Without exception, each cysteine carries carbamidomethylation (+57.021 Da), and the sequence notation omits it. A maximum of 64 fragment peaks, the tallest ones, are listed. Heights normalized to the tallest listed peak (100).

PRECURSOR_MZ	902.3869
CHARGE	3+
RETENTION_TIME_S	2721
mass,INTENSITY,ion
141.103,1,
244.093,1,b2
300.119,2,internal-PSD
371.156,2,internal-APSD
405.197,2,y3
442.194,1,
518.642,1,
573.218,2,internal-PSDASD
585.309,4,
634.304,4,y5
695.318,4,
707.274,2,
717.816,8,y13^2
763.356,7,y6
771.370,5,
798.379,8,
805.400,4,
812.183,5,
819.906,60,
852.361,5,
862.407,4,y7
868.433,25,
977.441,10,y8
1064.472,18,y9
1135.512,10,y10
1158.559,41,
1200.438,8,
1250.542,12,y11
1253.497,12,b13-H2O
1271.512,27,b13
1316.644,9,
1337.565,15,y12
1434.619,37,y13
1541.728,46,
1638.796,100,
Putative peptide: NESSPEHASSSSAPSDASDVETQEEK
Reliability: high
Alternatives: none in contention
Modifications: none
Elemental formula: C106H165N31O52
Precursor error: +6.2 ppm
Share of listed intensity explained: 35%
Cleavages seen: 11 of 25
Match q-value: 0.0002
Protein: Uncharacterized protein (BN1205_039440, A0A125YZA7)
Taxon: Toxoplasma gondii

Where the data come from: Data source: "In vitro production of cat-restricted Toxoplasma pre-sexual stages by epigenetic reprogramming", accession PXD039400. The study's record names Homo sapiens and Toxoplasma gondii RH. Experimental condition: strain: RH AP2XII-1 mAID / AP2XI-2 mAID; material: infected human foreskin fibroblast cells; genotype: AP2XII-1 and AP2XI-2 conditional double knockdown (auxin-inducible degron); treatment: indole-3-acetic acid (AP2 depletion); time: 48 h; medium: DMEM with 10% fetal bovine serum. Proteins were digested with trypsin. For these measurements the instrument was Q Exactive HF.